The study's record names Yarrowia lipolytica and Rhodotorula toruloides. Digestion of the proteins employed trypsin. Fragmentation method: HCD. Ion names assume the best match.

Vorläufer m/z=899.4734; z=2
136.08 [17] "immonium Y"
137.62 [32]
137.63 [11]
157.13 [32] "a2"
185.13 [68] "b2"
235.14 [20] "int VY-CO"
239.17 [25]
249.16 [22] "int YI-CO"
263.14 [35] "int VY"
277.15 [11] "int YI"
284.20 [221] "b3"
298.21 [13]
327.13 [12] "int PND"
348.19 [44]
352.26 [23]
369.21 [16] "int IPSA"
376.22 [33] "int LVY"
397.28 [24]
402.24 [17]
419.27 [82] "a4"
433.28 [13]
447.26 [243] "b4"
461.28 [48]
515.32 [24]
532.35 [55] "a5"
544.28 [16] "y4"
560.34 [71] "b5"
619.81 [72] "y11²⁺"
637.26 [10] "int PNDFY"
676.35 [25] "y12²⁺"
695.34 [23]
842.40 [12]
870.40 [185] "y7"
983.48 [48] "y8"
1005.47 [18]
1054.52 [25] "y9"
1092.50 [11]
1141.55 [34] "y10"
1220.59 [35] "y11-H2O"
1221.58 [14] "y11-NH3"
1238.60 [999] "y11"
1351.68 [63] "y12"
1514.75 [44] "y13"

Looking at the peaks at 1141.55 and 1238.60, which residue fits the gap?
Gap: 97.05 | Match: proline (P) | Residue mass: 97.05

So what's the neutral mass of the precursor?
Neutral mass = 2 × (m/z − 1.00728) = 1796.932 Da.

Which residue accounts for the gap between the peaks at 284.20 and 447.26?
The match is tyrosine (Y): gap 163.06, residue mass 163.06.

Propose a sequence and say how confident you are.
ALVYIPSALPNDFYSK - 99%

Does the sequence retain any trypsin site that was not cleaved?
Count: 0.